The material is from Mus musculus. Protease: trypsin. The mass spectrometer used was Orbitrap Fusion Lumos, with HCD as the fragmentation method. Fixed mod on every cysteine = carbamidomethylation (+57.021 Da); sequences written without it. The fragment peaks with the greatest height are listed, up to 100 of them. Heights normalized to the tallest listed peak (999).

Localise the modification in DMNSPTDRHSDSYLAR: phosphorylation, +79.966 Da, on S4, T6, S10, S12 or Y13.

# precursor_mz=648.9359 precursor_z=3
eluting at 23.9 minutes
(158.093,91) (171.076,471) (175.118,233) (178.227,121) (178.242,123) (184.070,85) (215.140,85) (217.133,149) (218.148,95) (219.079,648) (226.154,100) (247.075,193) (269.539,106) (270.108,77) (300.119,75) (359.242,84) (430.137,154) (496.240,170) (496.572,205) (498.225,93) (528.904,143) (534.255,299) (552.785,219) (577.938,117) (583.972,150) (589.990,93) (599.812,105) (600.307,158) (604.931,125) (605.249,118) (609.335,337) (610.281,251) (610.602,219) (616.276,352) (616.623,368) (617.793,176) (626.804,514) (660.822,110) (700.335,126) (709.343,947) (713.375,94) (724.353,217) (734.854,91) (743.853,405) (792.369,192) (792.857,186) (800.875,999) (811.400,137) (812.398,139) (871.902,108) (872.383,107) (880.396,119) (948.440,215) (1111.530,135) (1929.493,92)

The site is S4, and the peptide is written DMNS[Phospho]PTDRHSDSYLAR. The assignment to S4 agrees with y11²⁺ at 660.822 and y12²⁺ at 709.343, while the assignment to T6 does not. Evidence: y9²⁺ at 552.785, y12²⁺ at 709.343 and y8 at 948.440. Fits S4. Does not fit S10. The fragment evidence, y9²⁺ at 552.785, y5 at 609.335 and y12²⁺ at 709.343, agrees with S4 but not with S12.

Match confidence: 0.99
Peak assignments:
- y1-NH3, 158.09
- y1, 175.12
- a2, 219.08
- b2, 247.08
- y3, 359.24
- b4-H3PO4, 430.14
- y9²⁺, 552.79
- y5, 609.34
- p-H3PO4³⁺, 616.28
- y11²⁺, 660.82
- y12-H2O²⁺, 700.34
- y12²⁺, 709.34
- y6, 724.35
- y13-H3PO4²⁺, 743.85
- y13²⁺, 792.86
- y14-H3PO4²⁺, 800.88
- y7, 811.40
- y7+i, 812.40
- y8, 948.44